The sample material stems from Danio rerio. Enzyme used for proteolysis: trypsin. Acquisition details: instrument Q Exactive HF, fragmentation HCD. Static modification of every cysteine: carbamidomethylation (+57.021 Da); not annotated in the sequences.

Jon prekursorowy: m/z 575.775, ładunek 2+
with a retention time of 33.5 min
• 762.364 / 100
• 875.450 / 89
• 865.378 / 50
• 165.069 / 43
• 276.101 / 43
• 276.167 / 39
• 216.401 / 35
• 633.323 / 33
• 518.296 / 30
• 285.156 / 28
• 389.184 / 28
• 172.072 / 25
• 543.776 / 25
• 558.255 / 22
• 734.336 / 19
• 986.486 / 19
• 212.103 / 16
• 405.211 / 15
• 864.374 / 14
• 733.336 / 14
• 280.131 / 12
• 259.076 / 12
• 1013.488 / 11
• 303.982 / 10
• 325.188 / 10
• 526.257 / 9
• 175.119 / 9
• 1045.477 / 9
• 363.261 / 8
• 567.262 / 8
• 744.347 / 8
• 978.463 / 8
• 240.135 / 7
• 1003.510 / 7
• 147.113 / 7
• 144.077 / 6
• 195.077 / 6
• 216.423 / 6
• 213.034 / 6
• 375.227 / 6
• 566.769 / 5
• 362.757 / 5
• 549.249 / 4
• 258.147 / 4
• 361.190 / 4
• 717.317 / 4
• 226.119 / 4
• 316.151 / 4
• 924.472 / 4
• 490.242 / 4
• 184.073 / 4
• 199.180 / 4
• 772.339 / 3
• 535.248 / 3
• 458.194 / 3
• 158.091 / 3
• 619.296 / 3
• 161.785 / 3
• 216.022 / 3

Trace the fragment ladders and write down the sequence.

The precursor ion (m/z 575.775, charge 2+) has a neutral mass of 1149.535 Da.

y series, C-terminal end first, starting from the mass of water plus a proton (19.018):
y1 175.119: +156.101 = R
y2 276.167: +101.048 = T
y3 405.211: +129.044 = E
y4 518.296: +113.085 = L/I
y5 633.323: +115.027 = D
y6 762.364: +129.041 = E
y7 875.450: +113.086 = L/I
y8 1003.510: +128.060 = Q
MH+ minus the last y ion: 147.03 = M(+15.99)

With a proton (1.007) as the starting point, the b ladder from the N-terminus reads:
b2 276.101: +275.094 = a gap that fits M(+15.99) + Q (order open)
b3 389.184: +113.083 = L/I

The sequence assigned to this spectrum is M(ox)QIEDLETR, and its computed mass is 1149.534 Da. The ladders do not distinguish L from I.

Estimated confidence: very strong, 99%
Ion assignments: y6 at 762.36, y7 at 875.45, b2 at 276.10, y2 at 276.17, y5 at 633.32, y4 at 518.30, b3 at 389.18, parent-CH4SO^2 at 543.78, y8-NH3 at 986.49, b2-CH4SO at 212.10, y3 at 405.21, b2-NH3 at 259.08, b3-CH4SO at 325.19, y1 at 175.12, parent-NH3^2 at 567.26, y8 at 1003.51, parent-H2O^2 at 566.77, a3 at 361.19, y1-NH3 at 158.09